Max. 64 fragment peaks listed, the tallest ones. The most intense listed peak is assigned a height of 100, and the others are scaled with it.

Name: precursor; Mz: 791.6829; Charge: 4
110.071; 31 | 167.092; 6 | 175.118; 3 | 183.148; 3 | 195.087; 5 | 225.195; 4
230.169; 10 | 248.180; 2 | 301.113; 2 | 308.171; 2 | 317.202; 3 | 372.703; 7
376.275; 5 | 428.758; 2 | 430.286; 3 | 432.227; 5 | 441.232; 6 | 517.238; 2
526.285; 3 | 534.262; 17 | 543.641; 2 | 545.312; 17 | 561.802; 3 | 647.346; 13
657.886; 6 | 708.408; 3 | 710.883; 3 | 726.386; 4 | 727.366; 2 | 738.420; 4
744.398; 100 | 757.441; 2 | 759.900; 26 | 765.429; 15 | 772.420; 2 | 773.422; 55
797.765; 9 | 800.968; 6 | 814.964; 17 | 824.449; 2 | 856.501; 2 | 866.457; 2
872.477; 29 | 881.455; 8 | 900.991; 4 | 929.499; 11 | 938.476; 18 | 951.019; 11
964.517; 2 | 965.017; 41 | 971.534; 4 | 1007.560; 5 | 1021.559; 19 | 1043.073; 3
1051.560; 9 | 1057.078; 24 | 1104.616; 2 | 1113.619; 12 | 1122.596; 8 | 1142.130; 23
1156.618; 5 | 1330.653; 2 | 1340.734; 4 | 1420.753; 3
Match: (+229.16)-SLDLDPSK(+229.16)TNVN(+0.98)GGAIALGHPLGGSGTR
Estimated probability: 99%
Mods: a TMT 6/10/11-plex tag on the N-terminus, a TMT 6/10/11-plex tag on K8 and deamidation on N12
Formula: C130[13C]8H229N37[15N]2O45
Calculated mass: 3162.7039 Da
Error: -0.4 ppm
Share of listed intensity explained: 85%
Backbone bonds with an ion: 20 of 27
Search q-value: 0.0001
Labelled peaks:
* 175.12 = y1
* 534.26 = y6
* 647.35 = y7
* 744.40 = y8
* 372.70 = y8(2+)
* 881.46 = y9
* 441.23 = y9(2+)
* 938.48 = y10
* 1051.56 = y11
* 526.29 = y11(2+)
* 1122.60 = y12
* 561.80 = y12(2+)
* 1420.75 = y16
* 710.88 = y16(2+)
* 797.77 = y23(3+)
* 317.20 = b1
* 430.29 = b2
* 545.31 = b3
* 773.42 = b5
* 657.89 = b8(2+)
* 708.41 = b9(2+)
* 765.43 = b10(2+)
* 814.96 = b11(2+)
* 872.48 = b12(2+)
* 900.99 = b13(2+)
* 929.50 = b14(2+)
* 965.02 = b15(2+)
* 1021.56 = b16(2+)
* 1057.08 = b17(2+)
* 1113.62 = b18(2+)
* 1142.13 = b19(2+)
* 517.24 = y6-NH3
* 726.39 = y8-H2O
* 727.37 = y8-NH3
* 432.23 = y9-H2O(2+)
* 1104.62 = b18-H2O(2+)
* 167.09 = internal-GH-CO
* 195.09 = internal-GH
* 301.11 = internal-N(+0.98)GGA
* 308.17 = internal-LGH
* 757.44 = internal-PSK(+229.16)TN
* 856.50 = internal-PSK(+229.16)TNV
* 110.07 = Imm-H
* 230.17 = tag ion

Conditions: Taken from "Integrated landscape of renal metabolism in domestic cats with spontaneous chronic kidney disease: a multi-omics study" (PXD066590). Sample species: Felis catus. Experimental condition: material: kidney cortex. The enzyme used for digestion was trypsin. Acquired on Orbitrap Fusion Lumos.